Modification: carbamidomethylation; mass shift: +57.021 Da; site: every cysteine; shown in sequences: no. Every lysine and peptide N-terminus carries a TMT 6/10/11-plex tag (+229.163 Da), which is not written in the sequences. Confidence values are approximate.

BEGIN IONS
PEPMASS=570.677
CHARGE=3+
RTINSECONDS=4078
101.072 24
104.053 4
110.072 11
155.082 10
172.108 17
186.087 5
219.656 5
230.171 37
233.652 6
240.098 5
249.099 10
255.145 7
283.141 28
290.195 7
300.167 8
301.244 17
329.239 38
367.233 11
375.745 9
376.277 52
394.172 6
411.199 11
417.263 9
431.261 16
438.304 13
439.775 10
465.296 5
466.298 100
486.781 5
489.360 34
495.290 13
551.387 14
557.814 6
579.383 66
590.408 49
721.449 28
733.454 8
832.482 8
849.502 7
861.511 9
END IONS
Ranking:
1) VHLPGQQMTLK 99%
Molecular formula: C71[13C]8H134N18[15N]2O19S
Theoretical neutral mass: 1709.0064 Da
Protein match: Complement C3 (C3, A0ABI8ASK7)
Species: Felis catus
Measured neutral mass: 1709.009 Da
Order taken from the database: P4-G5
Peak identities:
| m/z | ion |
|---|---|
| 466.298 | b2 |
| 579.383 | b3 |
| 376.277 | y1 |
| 590.408 | y3 |
| 329.239 | b1 |
| 230.171 | cleaved tag |
| 489.360 | y2 |
| 283.141 | int PGQ |
| 721.449 | y4 |
| 101.072 | Q immonium |
| 301.244 | a1 |
| 431.261 | b6²⁺ |
| 551.387 | a3 |
| 495.290 | b7²⁺ |
| 438.304 | a2 |
| 411.199 | int PGQQ |
| 110.072 | H immonium |
| 367.233 | b5²⁺ |
| 155.082 | int PG |
| 861.511 | b6 |
| 832.482 | y5-NH3 |
| 733.454 | b5 |
| 849.502 | y5 |
| 290.195 | b3²⁺ |
| 233.652 | b2²⁺ |
| 557.814 | y8-NH3²⁺ |
| 186.087 | int GQ |
| 486.781 | b7-NH3²⁺ |
| 104.053 | M immonium |

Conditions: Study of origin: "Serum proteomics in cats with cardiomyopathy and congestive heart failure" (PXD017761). This one is from Felis catus. The sample: material: serum. For digestion, trypsin was used. The instrument in this experiment was Q Exactive.